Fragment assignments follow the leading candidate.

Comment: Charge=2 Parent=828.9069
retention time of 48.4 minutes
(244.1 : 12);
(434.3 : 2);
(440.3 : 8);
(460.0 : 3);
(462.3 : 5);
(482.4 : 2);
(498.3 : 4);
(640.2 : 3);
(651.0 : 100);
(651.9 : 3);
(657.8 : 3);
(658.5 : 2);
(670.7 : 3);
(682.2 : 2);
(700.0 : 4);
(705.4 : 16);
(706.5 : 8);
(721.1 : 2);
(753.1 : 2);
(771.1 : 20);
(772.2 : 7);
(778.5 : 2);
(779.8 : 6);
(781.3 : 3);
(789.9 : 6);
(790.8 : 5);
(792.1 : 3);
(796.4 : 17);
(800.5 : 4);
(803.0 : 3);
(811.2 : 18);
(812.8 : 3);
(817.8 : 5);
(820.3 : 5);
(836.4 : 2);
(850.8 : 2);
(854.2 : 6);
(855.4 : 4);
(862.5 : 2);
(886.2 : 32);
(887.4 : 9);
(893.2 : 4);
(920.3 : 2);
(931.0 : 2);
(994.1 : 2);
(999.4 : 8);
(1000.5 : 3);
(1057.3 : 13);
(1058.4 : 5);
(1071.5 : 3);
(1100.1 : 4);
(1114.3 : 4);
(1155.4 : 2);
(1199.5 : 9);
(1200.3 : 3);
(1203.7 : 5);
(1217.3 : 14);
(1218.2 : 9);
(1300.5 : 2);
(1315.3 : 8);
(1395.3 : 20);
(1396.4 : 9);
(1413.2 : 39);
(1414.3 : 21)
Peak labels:
244.1,y2
440.3,y4
640.2,b7-H2O
651.0,y12²⁺
705.4,y7
706.5,y7+i
753.1,b8-H2O
771.1,b8
772.2,b8+i
854.2,b9-H3PO4
886.2,y8
887.4,y8+i
999.4,y9
1000.5,y9+i
1199.5,b12-H2O
1203.7,y11
1217.3,b12
1218.2,b12+i
1300.5,y12
1315.3,b14-H3PO4
1413.2,b14
1414.3,b14+i
Rank 1: (pyro)-QSGTPGFLT(ph)PPAPVPK (prob. 99%)
Elemental formula: C74H114N17O24P; Calculated mass: 1655.7960 Da; Intensity explained: 63%; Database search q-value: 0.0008; From protein: Serine/threonine-protein kinase WNK1 (Wnk1, P83741); Protein's organism: Mus musculus; Precursor neutral mass: 1655.799 Da

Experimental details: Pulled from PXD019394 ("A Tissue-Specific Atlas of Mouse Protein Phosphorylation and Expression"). Taxonomy: Mus musculus. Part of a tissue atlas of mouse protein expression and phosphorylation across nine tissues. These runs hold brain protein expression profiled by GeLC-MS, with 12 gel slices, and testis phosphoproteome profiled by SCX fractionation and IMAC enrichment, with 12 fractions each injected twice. The sample: run type: fraction series; material: testis; extract: phosphopeptides, SCX-IMAC enrichment; fraction: 4. Digestion: trypsin. Spectra from LTQ Orbitrap, fragmentation method CID. Fragment tolerance: 0.5 m/z.